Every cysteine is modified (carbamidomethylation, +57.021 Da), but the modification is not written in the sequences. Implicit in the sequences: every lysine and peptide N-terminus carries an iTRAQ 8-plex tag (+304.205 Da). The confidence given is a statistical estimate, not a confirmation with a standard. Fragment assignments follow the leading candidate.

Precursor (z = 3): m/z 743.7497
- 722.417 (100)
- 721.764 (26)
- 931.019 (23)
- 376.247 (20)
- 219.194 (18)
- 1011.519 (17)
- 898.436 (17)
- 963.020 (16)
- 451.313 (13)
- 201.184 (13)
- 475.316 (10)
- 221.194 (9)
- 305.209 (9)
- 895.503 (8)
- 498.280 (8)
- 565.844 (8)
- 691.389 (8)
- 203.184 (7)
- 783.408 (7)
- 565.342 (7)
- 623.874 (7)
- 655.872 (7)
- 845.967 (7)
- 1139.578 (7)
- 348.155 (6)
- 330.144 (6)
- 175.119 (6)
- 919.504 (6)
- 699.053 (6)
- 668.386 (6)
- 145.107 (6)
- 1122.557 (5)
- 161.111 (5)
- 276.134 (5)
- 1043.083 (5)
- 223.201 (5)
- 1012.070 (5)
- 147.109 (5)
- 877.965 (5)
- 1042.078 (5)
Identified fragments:
451.313 → y1 +K
655.872 → y8²⁺
877.965 → y12²⁺
376.247 → b1 +A
475.316 → b2 +V
691.389 → b4 +TD
919.504 → b6 +LD
623.874 → y8-CH4SO²⁺
845.967 → y12-CH4SO²⁺
722.417 → prec-CH4SO³⁺
305.209 → intact tag
First choice: AVTDLDSM(ox)LEQVRK, probable
Formula: C81[13C]14H165N25[15N]2O31S; Intensity explained: 42%; Backbone bonds with an ion: 5 of 13; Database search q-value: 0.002; Residues whose order the peaks leave open: T3-D4, L5-D6, S7-R13

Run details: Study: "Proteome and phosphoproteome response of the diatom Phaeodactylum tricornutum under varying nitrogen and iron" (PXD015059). The material is from Phaeodactylum tricornutum. Sample conditions: material: cells. The proteins had been digested by trypsin. Note that the instrument was LTQ Orbitrap Velos.